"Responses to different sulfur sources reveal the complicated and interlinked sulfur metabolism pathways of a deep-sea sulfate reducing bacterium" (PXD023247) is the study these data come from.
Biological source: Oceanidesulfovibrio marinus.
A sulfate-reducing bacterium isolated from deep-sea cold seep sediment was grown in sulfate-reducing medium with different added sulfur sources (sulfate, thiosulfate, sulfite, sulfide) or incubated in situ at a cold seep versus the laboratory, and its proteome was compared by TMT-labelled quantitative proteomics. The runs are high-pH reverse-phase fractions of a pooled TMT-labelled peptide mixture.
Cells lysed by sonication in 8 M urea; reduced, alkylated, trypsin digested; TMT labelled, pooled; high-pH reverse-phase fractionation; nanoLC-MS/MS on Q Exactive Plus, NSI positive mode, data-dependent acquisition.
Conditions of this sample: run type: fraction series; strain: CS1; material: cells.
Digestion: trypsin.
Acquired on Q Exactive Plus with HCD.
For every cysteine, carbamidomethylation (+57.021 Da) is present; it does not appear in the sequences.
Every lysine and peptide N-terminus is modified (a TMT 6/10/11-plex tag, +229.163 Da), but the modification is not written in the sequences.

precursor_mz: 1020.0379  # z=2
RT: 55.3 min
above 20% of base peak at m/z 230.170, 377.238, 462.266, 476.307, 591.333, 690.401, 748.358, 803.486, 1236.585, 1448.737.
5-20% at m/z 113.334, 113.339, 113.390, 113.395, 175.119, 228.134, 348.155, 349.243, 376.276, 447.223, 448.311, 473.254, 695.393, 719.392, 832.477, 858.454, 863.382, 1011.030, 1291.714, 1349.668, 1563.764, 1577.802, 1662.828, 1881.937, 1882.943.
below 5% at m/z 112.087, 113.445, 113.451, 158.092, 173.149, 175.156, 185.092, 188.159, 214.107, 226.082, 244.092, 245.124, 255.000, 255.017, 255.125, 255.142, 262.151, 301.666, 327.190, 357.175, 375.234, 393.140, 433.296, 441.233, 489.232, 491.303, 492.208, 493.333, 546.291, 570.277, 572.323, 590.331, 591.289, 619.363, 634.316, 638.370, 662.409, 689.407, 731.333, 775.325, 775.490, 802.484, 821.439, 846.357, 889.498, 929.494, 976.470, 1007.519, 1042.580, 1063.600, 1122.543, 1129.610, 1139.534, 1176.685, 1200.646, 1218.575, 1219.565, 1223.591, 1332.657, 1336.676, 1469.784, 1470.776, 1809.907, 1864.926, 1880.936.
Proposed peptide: FVDVLPYLDNGDSLSR
Probability: 0.99
Formula: C89[13C]4H144N21[15N]O29 | Theoretical neutral mass: 2038.0574 Da | Mass error: +1.9 ppm | Matched intensity: 75% | Cleavages seen: 14 of 15 | From protein: L-glutamate gamma-semialdehyde dehydrogenase (pruA, A0A6P1ZER8) | Order not fixed by the main ion series: G11-D12
Peak assignments:
y1 175.119
y2 262.151
y3 375.234
y4 462.266
y6 634.316
y7 748.358
y8 863.382
y9 976.470
y10 1139.534
y11 1236.585
y12 1349.668
y13 1448.737
y14 1563.764
y15 1662.828
b1 377.238
b2 476.307
b3 591.333
b4 690.401
b5 803.486
b7 1063.600
b8 1176.685
b9 1291.714
b12 1577.802
y1-NH3 158.092
y2-NH3 245.124
y7-NH3 731.333
y8-NH3 846.357
y11-H2O 1218.575
y11-NH3 1219.565
a1 349.243
a2 448.311
a4 662.409
a5 775.490
parent-H2O++ 1011.030
int. PYLD 489.232
Imm-R-NH3 112.087
cleaved tag 230.170